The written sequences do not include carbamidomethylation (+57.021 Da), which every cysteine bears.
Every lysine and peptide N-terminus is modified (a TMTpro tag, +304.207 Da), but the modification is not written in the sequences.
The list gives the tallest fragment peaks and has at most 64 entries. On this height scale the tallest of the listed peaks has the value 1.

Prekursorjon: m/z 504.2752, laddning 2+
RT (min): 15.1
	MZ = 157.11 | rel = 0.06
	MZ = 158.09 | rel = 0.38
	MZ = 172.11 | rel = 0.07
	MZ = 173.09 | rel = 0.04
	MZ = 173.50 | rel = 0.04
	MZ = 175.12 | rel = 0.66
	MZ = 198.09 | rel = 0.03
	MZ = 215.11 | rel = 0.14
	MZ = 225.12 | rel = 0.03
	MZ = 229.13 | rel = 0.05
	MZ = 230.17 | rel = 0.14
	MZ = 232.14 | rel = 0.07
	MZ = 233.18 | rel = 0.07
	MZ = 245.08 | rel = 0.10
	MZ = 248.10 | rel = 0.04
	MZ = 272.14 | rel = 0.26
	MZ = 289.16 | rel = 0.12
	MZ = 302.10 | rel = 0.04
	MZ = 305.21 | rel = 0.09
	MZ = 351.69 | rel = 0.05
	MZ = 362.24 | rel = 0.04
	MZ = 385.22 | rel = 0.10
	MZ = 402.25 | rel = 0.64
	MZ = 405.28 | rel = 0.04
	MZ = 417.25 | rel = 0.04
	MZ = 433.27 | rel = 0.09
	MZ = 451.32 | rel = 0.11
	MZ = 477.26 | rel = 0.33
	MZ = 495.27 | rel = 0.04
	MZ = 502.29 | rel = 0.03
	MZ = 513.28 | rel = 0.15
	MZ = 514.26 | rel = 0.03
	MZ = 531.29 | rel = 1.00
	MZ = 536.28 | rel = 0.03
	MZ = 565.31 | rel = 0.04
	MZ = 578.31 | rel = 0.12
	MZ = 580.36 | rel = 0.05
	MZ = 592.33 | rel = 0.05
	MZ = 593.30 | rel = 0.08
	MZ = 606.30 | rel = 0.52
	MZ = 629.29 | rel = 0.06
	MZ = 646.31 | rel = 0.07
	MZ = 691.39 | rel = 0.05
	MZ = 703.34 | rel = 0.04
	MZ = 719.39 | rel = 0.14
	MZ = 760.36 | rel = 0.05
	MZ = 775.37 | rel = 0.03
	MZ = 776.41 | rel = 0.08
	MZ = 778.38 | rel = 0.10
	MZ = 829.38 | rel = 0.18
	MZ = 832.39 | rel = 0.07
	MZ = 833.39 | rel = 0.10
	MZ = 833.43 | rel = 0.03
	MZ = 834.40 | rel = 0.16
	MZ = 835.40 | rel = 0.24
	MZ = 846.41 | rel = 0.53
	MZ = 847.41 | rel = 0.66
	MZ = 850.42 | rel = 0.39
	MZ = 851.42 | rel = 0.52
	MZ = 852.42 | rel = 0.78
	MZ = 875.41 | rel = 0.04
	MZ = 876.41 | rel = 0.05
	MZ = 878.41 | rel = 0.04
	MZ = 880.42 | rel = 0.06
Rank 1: GDEIGGR
Confidence: 75%
Measured neutral mass: 1006.536 Da
Peak assignments: 175.12 (y1), 232.14 (y2), 289.16 (y3), 402.25 (y4), 531.29 (y5), 646.31 (y6), 362.24 (b1), 477.26 (b2), 606.30 (b3), 719.39 (b4), 776.41 (b5), 833.43 (b6), 157.11 (y1-H2O), 158.09 (y1-NH3), 215.11 (y2-NH3), 272.14 (y3-NH3), 385.22 (y4-NH3), 513.28 (y5-H2O), 514.26 (y5-NH3), 629.29 (y6-NH3), 578.31 (a3), 691.39 (a4), 495.27 (p-H2O++), 245.08 (int. DE), 305.21 (tag ion)

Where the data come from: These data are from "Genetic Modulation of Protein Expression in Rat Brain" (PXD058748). Organism(s): Rattus norvegicus. The sample: material: whole brain. Proteins were cut into peptides with trypsin. Which instrument and fragmentation? Orbitrap Fusion and HCD.